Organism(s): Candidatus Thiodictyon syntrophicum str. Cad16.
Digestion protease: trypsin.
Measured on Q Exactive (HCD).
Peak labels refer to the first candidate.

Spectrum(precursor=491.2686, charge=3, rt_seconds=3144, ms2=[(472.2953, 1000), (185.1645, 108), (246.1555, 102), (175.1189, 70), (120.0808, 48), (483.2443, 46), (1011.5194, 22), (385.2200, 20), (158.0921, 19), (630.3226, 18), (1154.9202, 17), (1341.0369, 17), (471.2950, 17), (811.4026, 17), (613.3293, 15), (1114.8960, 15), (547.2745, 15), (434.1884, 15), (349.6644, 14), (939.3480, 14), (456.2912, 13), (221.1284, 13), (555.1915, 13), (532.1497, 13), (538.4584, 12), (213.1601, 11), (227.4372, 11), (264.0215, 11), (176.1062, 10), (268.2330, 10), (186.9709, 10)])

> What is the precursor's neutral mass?
With 1.00728 as the proton mass, (m/z − 1.00728) × 3 = 1470.784 Da.

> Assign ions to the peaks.
175.1189,y1
246.1555,y2
349.6644,y6^2
811.4026,y7
1011.5194,y9
630.3226,y11^2
213.1601,b2
158.0921,y1-NH3
185.1645,a2
120.0808,immonium F

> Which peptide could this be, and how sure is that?
IVFTVTIHEADAR (99%)

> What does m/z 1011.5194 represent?
That peak, m/z 1011.5194, is y9: the last 9 residues (VTIHEADAR), charge 1+.

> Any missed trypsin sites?
No site was missed.

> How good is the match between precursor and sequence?
theoretical_mz=491.2683; error=+0.6 ppm.